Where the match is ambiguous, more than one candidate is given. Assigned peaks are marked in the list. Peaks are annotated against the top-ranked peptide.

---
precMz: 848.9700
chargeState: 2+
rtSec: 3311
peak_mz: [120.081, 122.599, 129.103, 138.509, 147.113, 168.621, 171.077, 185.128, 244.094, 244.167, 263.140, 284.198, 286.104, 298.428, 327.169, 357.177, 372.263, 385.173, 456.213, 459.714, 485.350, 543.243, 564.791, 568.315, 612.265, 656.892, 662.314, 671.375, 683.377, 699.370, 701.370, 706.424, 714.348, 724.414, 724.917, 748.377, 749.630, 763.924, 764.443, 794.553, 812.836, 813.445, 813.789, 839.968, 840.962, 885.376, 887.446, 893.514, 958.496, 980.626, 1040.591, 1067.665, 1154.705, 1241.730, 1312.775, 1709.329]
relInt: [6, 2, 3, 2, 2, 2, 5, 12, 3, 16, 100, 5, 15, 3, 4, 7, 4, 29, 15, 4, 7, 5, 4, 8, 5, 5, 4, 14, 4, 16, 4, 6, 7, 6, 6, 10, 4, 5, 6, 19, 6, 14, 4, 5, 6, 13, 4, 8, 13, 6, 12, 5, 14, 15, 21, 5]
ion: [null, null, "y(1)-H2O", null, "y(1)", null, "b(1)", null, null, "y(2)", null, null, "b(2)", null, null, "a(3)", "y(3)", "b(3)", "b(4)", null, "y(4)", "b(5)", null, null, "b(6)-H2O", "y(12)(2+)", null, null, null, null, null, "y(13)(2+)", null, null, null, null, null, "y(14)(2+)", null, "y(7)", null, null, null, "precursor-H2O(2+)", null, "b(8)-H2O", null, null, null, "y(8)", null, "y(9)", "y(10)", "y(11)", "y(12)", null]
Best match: [+42.0106]-QDVASSSWPVILKPK [confident]
Monoisotopic mass: 1695.9196 Da
Precursor error: +3.5 ppm
Order not shown by the fragments: P9-I11

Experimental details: In terms of species, the sample is from Homo sapiens. The fragmentation method was HCD.